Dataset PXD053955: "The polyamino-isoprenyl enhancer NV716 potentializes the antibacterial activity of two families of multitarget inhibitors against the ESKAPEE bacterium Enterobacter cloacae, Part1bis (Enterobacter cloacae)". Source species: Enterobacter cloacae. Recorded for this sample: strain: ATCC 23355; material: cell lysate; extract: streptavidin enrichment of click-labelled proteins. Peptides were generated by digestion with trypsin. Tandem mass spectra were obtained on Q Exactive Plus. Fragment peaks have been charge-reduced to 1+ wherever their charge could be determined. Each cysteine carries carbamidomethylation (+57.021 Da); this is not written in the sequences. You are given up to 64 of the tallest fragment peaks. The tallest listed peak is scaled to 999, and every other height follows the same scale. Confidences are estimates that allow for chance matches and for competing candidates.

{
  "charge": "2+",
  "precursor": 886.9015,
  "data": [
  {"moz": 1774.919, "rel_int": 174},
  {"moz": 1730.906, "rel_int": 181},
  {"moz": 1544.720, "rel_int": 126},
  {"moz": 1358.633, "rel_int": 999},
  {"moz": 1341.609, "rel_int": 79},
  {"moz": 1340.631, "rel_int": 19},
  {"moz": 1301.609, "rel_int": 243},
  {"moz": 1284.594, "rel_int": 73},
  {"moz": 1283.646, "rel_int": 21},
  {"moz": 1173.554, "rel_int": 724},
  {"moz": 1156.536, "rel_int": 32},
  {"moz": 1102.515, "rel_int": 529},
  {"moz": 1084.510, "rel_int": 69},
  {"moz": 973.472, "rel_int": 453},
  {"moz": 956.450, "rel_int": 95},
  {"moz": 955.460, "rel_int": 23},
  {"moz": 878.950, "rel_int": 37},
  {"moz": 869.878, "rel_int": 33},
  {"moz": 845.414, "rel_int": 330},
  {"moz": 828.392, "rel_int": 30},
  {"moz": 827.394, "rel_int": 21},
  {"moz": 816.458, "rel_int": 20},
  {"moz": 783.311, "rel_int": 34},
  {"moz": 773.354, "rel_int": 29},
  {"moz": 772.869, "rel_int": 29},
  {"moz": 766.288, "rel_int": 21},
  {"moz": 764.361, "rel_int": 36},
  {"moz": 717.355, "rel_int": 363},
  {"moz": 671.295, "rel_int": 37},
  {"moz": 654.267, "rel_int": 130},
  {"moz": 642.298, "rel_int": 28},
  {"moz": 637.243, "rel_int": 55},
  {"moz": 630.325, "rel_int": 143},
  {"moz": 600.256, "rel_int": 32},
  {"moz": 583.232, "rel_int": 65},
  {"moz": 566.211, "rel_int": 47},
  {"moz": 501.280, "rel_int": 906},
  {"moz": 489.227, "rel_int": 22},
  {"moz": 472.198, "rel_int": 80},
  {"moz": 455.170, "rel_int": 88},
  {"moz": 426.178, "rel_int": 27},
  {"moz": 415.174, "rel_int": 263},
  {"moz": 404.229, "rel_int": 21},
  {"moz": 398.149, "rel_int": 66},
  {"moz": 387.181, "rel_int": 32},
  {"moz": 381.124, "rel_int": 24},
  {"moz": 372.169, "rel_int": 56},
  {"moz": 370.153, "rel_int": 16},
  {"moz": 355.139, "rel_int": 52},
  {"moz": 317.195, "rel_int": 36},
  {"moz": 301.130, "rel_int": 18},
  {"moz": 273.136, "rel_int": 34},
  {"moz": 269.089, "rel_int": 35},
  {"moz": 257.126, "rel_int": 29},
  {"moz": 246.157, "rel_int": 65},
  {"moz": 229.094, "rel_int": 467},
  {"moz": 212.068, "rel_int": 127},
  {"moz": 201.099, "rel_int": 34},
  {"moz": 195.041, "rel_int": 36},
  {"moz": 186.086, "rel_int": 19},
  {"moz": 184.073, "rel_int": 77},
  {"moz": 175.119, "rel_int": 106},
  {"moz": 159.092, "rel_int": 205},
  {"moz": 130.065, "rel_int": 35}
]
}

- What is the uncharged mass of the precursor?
  1771.788 Da; that is (m/z − 1.00728) times 2.

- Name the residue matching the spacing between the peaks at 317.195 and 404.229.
  The gap comes to 87.034. The residue that fits is serine (S), residue mass 87.032.

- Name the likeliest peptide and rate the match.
  NNWGQAEQQSEPSAAR - 0.99

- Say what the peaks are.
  [(175.119, "y1"), (246.157, "y2"), (317.195, "y3"), (404.229, "y4"), (501.280, "y5"), (630.325, "y6"), (717.355, "y7"), (845.414, "y8"), (973.472, "y9"), (1102.515, "y10"), (1173.554, "y11"), (1301.609, "y12"), (1358.633, "y13"), (1544.720, "y14"), (229.094, "b2"), (415.174, "b3"), (472.198, "b4"), (600.256, "b5"), (671.295, "b6"), (828.392, "y8-NH3"), (955.460, "y9-H2O"), (956.450, "y9-NH3"), (1084.510, "y10-H2O"), (1156.536, "y11-NH3"), (1284.594, "y12-NH3"), (642.298, "y12-H2O 2+"), (1340.631, "y13-H2O"), (1341.609, "y13-NH3"), (212.068, "b2-NH3"), (398.149, "b3-NH3"), (455.170, "b4-NH3"), (583.232, "b5-NH3"), (654.267, "b6-NH3"), (783.311, "b7-NH3"), (201.099, "a2"), (387.181, "a3"), (186.086, "int(GQ)"), (257.126, "int(QQ)"), (273.136, "int(NW-CO)"), (301.130, "int(NW)"), (372.169, "int(WGQ)"), (159.092, "imm. W")]